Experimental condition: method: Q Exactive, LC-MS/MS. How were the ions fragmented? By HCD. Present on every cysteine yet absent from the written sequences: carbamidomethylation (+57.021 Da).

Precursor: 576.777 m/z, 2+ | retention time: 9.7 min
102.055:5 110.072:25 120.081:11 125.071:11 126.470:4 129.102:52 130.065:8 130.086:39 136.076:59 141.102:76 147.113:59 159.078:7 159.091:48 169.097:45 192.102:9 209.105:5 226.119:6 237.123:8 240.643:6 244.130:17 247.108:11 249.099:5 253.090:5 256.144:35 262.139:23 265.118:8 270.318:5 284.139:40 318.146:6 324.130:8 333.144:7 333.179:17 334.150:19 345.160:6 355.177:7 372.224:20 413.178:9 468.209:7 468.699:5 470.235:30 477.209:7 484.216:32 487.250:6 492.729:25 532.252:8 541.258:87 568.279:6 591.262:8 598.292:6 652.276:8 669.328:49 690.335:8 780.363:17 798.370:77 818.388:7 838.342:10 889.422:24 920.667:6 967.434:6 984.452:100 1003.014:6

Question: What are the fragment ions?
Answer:
* 147.113 = y1 +K
* 262.139 = y2 +D
* 333.179 = y3 +A
* 470.235 = y4 +H
* 598.292 = y5 +Q
* 669.328 = y6 +A
* 798.370 = y7 +E
* 984.452 = y8 +W
* 492.729 = y8²⁺
* 541.258 = y9²⁺ +P
* 169.097 = b2 +AP
* 355.177 = b3 +W
* 484.216 = b4 +E
* 129.102 = y1-H2O
* 130.086 = y1-NH3
* 244.130 = y2-H2O
* 780.363 = y7-H2O
* 967.434 = y8-NH3
* 532.252 = y9-H2O²⁺
* 141.102 = a2
* 209.105 = internal-HA
* 256.144 = internal-PW-CO
* 284.139 = internal-PW
* 324.130 = internal-HAD
* 413.178 = internal-PWE
* 102.055 = E immonium
* 110.072 = H immonium
* 159.091 = W immonium

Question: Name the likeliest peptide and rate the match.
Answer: {"APWEAQHADK": "99%"}

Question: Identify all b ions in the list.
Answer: b2, b3 and b4.

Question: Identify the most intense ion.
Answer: m/z: 984.452 | Ion: y8 | Description: the last 8 residues (WEAQHADK), charge 1+